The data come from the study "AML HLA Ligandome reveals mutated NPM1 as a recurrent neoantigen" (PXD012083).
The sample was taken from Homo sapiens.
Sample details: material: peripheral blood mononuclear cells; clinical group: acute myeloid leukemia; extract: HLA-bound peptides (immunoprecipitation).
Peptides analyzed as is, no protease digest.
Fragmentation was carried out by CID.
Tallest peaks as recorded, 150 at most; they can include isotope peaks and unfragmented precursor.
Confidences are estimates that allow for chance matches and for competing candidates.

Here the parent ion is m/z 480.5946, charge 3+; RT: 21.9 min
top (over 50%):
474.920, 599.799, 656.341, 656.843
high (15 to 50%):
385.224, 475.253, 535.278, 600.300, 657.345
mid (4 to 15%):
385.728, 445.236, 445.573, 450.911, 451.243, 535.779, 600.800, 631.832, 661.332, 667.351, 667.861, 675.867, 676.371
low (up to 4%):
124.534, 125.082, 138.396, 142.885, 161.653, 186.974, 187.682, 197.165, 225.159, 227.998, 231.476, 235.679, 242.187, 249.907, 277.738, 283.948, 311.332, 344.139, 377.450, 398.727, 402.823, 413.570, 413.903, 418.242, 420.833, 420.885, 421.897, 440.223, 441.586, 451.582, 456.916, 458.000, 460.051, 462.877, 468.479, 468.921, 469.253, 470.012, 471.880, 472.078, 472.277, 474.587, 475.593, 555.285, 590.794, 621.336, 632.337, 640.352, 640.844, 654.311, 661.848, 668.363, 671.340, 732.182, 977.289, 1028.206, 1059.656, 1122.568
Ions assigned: 385.224 = y8 2+; 535.278 = y12 2+; 599.799 = y13 2+; 656.341 = y14 2+; 242.187 = b2; 671.340 = b7; 640.352 = b13 2+; 675.867 = b14 2+; 469.253 = y10-H2O 2+; 590.794 = y13-H2O 2+; 225.159 = b2-NH3; 654.311 = b7-NH3; 631.832 = b13-NH3 2+; 667.351 = b14-NH3 2+; 474.587 = p-H2O 3+; 474.920 = p-NH3 3+; 385.728 = y8 2+ 13C; 475.253 = p-NH3 3+ 13C; 535.779 = y12 2+ 13C; 600.300 = y13 2+ 13C; 600.800 = y13 2+ 13C2; 632.337 = b13-NH3 2+ 13C; 656.843 = y14 2+ 13C; 657.345 = y14 2+ 13C2; 676.371 = b14 2+ 13C
ID: KLEGGGERRGAPAAA (confidence 90%)
Modified residues: none
Molecular formula: C59H102N22O20
Explained intensity: 82%
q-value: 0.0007
Source protein: Histone H1.10 (H1-10, Q92522)
Protein positions: 120-134
Protein's organism: Homo sapiens
Order taken from the database: G4-E7, R8-A13